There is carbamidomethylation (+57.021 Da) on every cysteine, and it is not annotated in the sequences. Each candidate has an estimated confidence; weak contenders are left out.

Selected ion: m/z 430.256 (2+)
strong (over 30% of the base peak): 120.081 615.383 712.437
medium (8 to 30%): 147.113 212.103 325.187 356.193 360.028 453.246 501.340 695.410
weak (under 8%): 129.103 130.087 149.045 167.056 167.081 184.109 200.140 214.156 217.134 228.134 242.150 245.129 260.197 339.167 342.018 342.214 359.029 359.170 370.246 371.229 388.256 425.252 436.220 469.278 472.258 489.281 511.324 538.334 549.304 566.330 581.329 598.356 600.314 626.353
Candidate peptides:
  FPNLQIK | 99%
Monoisotopic mass: 858.4963 Da
Bonds covered: 6 of 6
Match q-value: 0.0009
Precursor neutral mass: 858.497 Da
Residues whose order the peaks leave open: none
Ions assigned:
* 120.08 = Imm-F
* 129.10 = y1-H2O
* 130.09 = y1-NH3
* 147.11 = y1
* 184.11 = PN-CO internal
* 200.14 = NL-CO internal
* 212.10 = PN internal
* 214.16 = LQ-CO internal
* 217.13 = a2
* 228.13 = NL internal
* 242.15 = LQ internal
* 245.13 = b2
* 260.20 = y2
* 325.19 = PNL internal
* 356.19 = NLQ internal
* 359.17 = b3
* 370.25 = y3-H2O
* 371.23 = y3-NH3
* 388.26 = y3
* 453.25 = PNLQ internal
* 469.28 = NLQI internal
* 472.26 = b4
* 501.34 = y4
* 566.33 = PNLQI internal
* 598.36 = y5-NH3
* 600.31 = b5
* 615.38 = y5
* 695.41 = y6-NH3
* 712.44 = y6

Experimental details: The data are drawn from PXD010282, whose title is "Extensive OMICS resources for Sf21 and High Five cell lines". The study covers Spodoptera frugiperda and Trichoplusia ni. Sample details: strain: High Five; material: cells; extract: tryptic peptides, high pH reversed-phase prefractionated; method: MaxQuant Andromeda peak list, HCD FTMS. The protease used was trypsin. Processing: isotope clusters collapsed and converted to charge 1; other peaks left as measured.